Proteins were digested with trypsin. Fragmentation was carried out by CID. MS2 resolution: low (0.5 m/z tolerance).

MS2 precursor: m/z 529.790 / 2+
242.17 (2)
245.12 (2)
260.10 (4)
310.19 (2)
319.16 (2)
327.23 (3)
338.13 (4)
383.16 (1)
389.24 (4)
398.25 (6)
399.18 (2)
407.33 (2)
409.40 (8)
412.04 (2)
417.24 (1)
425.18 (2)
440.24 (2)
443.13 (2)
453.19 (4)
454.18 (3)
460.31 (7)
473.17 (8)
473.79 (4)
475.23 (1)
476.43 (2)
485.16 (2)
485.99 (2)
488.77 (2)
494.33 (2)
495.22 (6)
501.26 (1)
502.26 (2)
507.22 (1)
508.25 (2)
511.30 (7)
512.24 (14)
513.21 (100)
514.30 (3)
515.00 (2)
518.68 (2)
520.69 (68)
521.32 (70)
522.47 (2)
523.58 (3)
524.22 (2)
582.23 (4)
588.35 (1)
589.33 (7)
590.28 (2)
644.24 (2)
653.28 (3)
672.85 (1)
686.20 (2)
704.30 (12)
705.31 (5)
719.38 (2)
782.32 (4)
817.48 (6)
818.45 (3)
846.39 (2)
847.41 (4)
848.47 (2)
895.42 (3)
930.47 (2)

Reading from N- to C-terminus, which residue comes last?
K = lysine.

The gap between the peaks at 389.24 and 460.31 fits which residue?
The observed gap, 71.07, agrees with the residue mass of alanine (A), 71.04.

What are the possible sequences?
QLLDEAELK - confident

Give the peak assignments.
520.69 prec-H2O²⁺; 704.30 y6; 409.40 y7²⁺; 589.33 y5; 460.31 y4; 817.48 y7; 705.31 y6 M+1; 782.32 b7-NH3; 260.10 y2; 453.19 b4-NH3; 389.24 y3; 582.23 b5-NH3; 338.13 b3-NH3; 653.28 b6-NH3; 327.23 a3; 818.45 y7 M+1; 895.42 b8-NH3; 590.28 y5 M+1

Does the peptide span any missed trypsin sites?
No site was missed.